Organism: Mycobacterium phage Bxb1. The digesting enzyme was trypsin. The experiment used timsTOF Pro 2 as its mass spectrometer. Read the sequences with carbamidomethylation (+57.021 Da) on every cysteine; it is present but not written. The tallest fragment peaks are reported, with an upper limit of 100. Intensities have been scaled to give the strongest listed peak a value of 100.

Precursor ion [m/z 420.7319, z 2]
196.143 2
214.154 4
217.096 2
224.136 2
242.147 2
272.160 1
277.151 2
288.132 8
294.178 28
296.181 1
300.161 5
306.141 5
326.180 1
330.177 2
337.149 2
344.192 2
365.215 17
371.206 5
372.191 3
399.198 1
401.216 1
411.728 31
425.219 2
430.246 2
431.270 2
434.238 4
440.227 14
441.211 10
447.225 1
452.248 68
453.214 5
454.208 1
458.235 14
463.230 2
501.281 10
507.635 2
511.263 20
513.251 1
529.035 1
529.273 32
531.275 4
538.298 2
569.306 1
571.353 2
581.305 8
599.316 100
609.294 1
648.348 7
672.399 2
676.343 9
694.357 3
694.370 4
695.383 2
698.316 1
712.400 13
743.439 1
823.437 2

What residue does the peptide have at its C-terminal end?
Lysine, written K.

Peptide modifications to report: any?
No.

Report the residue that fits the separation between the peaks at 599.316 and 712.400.
The difference is 113.084, which corresponds to leucine or isoleucine (L/I), residue mass 113.084.

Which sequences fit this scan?
QIFSAFK
Match confidence: very strong, 99%

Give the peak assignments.
294.178 y2, 365.215 y3, 452.248 y4, 599.316 y5, 300.161 y5²⁺, 712.400 y6, 242.147 b2, 694.357 b6, 277.151 y2-NH3, 434.238 y4-H2O, 581.305 y5-H2O, 695.383 y6-NH3, 224.136 b2-H2O, 371.206 b3-H2O, 372.191 b3-NH3, 458.235 b4-H2O, 529.273 b5-H2O, 676.343 b6-H2O, 214.154 a2, 411.728 precursor-H2O²⁺, 288.132 int FSA-H2O, 306.141 int FSA, 453.214 int FSAF

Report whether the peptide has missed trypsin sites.
No.

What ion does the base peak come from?
Ion: y5. m/z: 599.316. Corresponds to the last 5 residues (FSAFK), charge 1+.

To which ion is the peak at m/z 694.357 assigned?
You are looking at b6 at m/z 694.357, which corresponds to the first 6 residues (QIFSAF), charge 1+.